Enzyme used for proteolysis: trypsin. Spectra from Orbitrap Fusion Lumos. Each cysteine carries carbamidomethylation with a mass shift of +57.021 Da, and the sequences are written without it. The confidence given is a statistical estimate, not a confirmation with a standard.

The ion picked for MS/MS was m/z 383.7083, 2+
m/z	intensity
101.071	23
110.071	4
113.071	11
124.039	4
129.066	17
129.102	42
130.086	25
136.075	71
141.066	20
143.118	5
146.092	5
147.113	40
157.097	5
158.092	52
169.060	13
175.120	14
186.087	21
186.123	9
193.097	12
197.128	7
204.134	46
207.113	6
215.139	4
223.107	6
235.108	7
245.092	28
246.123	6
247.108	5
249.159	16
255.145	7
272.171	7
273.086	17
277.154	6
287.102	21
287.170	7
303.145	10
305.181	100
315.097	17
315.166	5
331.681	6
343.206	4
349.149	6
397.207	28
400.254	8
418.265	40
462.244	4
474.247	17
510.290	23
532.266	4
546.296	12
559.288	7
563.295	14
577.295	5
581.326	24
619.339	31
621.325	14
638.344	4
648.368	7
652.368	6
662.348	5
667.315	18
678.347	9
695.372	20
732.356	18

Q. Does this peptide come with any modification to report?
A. None.

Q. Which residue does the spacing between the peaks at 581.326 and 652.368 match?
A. Observed difference: 71.042. Matching residue: alanine (A). Residue mass: 71.037.

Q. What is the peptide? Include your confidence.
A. NAYITGK
Probability: 99%
Next best: none

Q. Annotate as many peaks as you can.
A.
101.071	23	?
110.071	4	?
113.071	11	?
124.039	4	?
129.066	17	?
129.102	42	y1-H2O
130.086	25	y1-NH3
136.075	71	imm(Y)
141.066	20	?
143.118	5	?
146.092	5	?
147.113	40	y1
157.097	5	?
158.092	52	a2
169.060	13	b2-NH3
175.120	14	?
186.087	21	b2
186.123	9	y2-H2O
193.097	12	?
197.128	7	int IT-H2O
204.134	46	y2
207.113	6	int AY-CO
215.139	4	int IT
223.107	6	?
235.108	7	int AY
245.092	28	?
246.123	6	?
247.108	5	?
249.159	16	int YI-CO
255.145	7	?
272.171	7	?
273.086	17	?
277.154	6	int YI
287.102	21	?
287.170	7	y3-H2O
303.145	10	?
305.181	100	y3
315.097	17	?
315.166	5	?
331.681	6	?
343.206	4	?
349.149	6	b3
397.207	28	?
400.254	8	y4-H2O
418.265	40	y4
462.244	4	?
474.247	17	?
510.290	23	?
532.266	4	?
546.296	12	?
559.288	7	?
563.295	14	?
577.295	5	?
581.326	24	y5
619.339	31	?
621.325	14	?
638.344	4	?
648.368	7	?
652.368	6	y6
662.348	5	?
667.315	18	?
678.347	9	?
695.372	20	?
732.356	18	?

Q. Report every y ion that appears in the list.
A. y1, y2, y3, y4, y5 and y6.

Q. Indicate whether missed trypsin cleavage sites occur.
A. Zero.